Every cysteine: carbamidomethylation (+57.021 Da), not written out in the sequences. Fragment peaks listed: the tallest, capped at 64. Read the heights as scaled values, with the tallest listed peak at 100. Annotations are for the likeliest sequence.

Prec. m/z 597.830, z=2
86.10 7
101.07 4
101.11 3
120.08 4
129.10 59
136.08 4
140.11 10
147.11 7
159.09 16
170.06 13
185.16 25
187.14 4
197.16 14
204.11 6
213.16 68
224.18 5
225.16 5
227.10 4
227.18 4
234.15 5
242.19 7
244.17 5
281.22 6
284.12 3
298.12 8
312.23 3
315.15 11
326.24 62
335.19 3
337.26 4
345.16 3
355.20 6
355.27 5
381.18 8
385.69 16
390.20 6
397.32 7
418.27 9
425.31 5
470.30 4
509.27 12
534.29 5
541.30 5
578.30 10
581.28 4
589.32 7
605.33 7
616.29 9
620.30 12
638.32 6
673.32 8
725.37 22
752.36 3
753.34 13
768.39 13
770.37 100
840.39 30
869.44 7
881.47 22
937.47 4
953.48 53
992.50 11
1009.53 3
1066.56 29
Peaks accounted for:
86.10 → imm. L/I
101.11 → a1+
120.08 → imm. F
129.10 → y1-H2O+
147.11 → y1+
224.18 → b2-H2O+
225.16 → b2-NH3+
234.15 → y2+
242.19 → b2+
337.26 → b3-H2O+
355.27 → b3+
418.27 → y3+
470.30 → b4+
578.30 → y4+
589.32 → prec-NH3++
725.37 → y5+
840.39 → y6+
953.48 → y7+
1066.56 → y8+
What it could be: {"KLLDFCK[Propionyl]SK": "90%"}
Formula: C54H91N13O15S
Theoretical neutral mass: 1193.6478 Da
Cleavages seen: 8 of 8
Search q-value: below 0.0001
Neutral mass: 1193.645 Da

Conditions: Organisms in this study: Escherichia coli and Homo sapiens. Cleaved with trypsin. Precursors were fragmented using HCD; instrument: Orbitrap Eclipse.